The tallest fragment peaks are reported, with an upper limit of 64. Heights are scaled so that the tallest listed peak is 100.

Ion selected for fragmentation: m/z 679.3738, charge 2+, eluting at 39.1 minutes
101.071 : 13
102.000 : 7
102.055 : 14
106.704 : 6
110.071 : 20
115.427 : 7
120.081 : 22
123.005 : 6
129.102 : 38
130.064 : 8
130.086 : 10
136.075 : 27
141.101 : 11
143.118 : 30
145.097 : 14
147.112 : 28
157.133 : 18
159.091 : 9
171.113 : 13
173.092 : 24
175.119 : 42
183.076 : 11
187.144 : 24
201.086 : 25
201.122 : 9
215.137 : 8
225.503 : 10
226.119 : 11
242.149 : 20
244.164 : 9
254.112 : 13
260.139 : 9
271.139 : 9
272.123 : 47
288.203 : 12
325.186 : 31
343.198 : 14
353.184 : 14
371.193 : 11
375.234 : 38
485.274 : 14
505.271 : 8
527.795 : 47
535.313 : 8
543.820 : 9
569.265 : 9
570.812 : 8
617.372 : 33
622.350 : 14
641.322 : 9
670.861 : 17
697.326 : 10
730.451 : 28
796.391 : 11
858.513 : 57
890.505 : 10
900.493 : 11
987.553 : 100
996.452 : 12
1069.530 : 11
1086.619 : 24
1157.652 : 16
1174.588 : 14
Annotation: 101.071: Q immonium; 102.055: a_1; 143.118: internal AV-CO; 171.113: internal AV; 173.092: a_2; 175.119: y_1; 183.076: b_2-H2O; 201.086: b_2; 201.122: internal SI; 242.149: internal QL; 254.112: b_3-H2O; 272.123: b_3; 288.203: y_2; 343.198: a_4; 353.184: b_4-H2O; 371.193: b_4; 375.234: y_3; 485.274: y_7-H2O^2+; 543.820: y_8^2+; 570.812: y_9-NH3^2+; 617.372: y_4; 670.861: precursor-NH3^2+; 730.451: y_5; 858.513: y_6; 987.553: y_7; 1086.619: y_8; 1157.652: y_9
Putative peptide: EAAVEQLK[GG]SIR (99%)
Formula: C57H100N18O20; Calculated monoisotopic mass: 1356.7361 Da; Bond coverage: 9 of 10; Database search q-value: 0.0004; Species: Arabidopsis thaliana; Observed mass: 1356.733 Da

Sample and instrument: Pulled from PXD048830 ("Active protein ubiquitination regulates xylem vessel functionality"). This sample is of Arabidopsis thaliana origin. Conditions of this sample: material: seedling; treatment: dexamethasone (DEX); dose: 10 uM; time: 6 h; medium: Murashige and Skoog medium; extract: ubiquitin remnant (K-ε-GG) peptide immunoprecipitation. Protease: trypsin. Instrument used: Q Exactive Plus. Fragmentation used: HCD.